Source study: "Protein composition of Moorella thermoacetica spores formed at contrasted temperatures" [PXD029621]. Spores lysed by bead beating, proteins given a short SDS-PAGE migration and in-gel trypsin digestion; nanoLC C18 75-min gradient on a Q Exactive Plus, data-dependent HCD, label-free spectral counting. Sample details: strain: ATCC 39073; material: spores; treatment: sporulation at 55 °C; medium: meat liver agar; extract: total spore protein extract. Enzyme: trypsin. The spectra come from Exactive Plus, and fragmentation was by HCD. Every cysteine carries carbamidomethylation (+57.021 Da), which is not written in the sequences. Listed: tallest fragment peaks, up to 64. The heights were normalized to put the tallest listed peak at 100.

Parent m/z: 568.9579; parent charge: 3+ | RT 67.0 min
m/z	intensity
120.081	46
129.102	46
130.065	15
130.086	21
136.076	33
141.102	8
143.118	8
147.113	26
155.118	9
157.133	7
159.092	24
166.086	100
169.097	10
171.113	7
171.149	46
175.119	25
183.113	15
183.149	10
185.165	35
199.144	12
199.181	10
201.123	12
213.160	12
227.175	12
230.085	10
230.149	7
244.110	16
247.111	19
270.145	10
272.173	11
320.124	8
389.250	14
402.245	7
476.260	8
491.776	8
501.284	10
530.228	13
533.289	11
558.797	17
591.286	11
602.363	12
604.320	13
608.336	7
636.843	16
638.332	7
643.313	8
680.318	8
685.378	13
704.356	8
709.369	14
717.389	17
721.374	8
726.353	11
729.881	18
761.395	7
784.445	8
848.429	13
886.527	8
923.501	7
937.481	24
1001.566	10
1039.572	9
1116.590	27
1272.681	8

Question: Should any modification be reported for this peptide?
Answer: Yes, oxidation on M2.

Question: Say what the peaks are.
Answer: 129.102 = y1-H2O; 130.086 = y1-NH3; 147.113 = y1; 159.092 = imm(W); 183.113 = b2-CH4SO; 247.111 = b2; 501.284 = y8²⁺; 558.797 = y9²⁺; 608.336 = y10²⁺; 636.843 = y11²⁺; 721.374 = y12-NH3²⁺; 729.881 = y12²⁺; 886.527 = y7; 1001.566 = y8; 1116.590 = y9; 1272.681 = y11

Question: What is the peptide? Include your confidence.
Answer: VM[+15.9949]WGVDDEIRDLLK (very high)

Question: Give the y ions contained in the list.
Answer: y1, y7, y8, y9, y10, y11 and y12.

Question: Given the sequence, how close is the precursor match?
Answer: Theory gives m/z 568.9590; the error is then -2.0 ppm.

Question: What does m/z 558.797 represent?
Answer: m/z 558.797 represents y9²⁺, namely the last 9 residues (DDEIRDLLK), charge 2+.

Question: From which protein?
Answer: Hemerythrin HHE cation binding domain protein (Moth_1931, Q2RH59), residues 169 to 182 (shared; other genes: 3).